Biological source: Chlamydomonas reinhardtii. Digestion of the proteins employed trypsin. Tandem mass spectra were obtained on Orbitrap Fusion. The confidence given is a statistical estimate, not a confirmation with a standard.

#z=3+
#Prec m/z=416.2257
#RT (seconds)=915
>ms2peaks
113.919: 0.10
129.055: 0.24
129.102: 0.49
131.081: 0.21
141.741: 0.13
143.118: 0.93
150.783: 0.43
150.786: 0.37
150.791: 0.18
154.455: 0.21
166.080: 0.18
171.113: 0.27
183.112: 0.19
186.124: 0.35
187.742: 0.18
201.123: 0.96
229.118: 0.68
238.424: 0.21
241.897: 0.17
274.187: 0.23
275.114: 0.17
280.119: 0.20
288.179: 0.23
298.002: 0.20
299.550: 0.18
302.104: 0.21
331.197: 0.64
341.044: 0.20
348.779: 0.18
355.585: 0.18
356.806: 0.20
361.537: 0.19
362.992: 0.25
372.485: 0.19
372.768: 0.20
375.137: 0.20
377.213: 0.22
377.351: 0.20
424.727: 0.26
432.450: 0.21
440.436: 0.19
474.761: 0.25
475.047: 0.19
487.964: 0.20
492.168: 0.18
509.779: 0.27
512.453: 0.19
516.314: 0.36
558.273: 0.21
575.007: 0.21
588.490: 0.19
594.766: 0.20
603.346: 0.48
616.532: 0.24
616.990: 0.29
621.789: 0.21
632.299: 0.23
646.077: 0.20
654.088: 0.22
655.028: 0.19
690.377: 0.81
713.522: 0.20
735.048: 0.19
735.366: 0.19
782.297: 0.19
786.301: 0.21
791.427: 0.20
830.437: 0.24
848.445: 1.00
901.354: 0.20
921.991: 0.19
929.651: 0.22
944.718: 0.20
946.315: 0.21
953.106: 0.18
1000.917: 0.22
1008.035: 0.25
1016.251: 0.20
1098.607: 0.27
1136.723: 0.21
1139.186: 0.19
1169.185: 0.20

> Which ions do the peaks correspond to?
331.197 (y3) | 516.314 (y5) | 603.346 (y6) | 690.377 (y7) | 791.427 (y8) | 848.445 (y9) | 424.727 (y9 2+) | 509.779 (y11 2+) | 229.118 (b2) | 129.102 (y1-H2O) | 830.437 (y9-H2O) | 201.123 (a2)

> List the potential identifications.
VEAVGTSSGKPSK (0.99)

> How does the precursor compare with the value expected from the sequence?
From the calculated m/z, 416.2261, an error of -1.0 ppm follows.

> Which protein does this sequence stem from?
Peptidyl-prolyl cis-trans isomerase (CHLRE_06g284900v5, A8J282), residues 198 to 210.

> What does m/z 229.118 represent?
It is b2 at m/z 229.118: the first 2 residues (VE), charge 1+.

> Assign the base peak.
The identity of the m/z 848.445 peak is y9: the last 9 residues (GTSSGKPSK), charge 1+.